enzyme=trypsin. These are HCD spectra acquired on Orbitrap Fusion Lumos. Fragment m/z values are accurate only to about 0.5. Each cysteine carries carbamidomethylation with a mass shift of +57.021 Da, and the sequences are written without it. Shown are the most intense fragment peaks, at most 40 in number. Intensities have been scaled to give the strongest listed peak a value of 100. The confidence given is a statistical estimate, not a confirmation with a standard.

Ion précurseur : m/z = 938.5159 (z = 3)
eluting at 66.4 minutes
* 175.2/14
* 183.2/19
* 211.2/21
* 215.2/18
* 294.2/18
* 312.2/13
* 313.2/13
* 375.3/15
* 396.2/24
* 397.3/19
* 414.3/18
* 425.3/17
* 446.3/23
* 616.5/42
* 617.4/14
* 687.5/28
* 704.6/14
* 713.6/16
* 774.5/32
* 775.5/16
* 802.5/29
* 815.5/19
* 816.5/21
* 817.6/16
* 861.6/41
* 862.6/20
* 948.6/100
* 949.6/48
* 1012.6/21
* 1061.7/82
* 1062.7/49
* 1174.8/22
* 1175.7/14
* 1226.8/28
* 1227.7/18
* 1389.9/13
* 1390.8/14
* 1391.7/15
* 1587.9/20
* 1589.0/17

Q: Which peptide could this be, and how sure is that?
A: LTPLPSTSSTLQPTNTLLSSSAGIASLR
Conf.: 99%

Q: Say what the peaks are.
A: 948.6 y(10) | 1061.7 y(11) | 1062.7 y(11) isotope | 949.6 y(10) isotope | 616.5 y(6) | 861.6 y(9) | 774.5 y(8) | 687.5 y(7) | 1226.8 b(12) | 446.3 y(4) | 1174.8 y(12) | 1587.9 y(16) | 862.6 y(9) isotope | 294.2 b(3)-H2O | 215.2 b(2) | 1227.7 b(12) isotope | 425.3 b(4) | 1589.0 y(16) isotope | 775.5 y(8) isotope | 375.3 y(3) | 617.4 y(6) isotope | 175.2 y(1) | 1175.7 y(12) isotope | 1389.9 y(14) | 312.2 b(3)

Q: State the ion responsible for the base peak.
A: m/z 948.6 represents y(10), namely the last 10 residues (SSSAGIASLR), charge 1+.

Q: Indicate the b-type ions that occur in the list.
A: b2, b3, b4 and b12.

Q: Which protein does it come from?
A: Uncharacterized protein (Tb08.26E13.370, Q57X13), residues 31 to 58.

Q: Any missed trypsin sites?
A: No missed sites.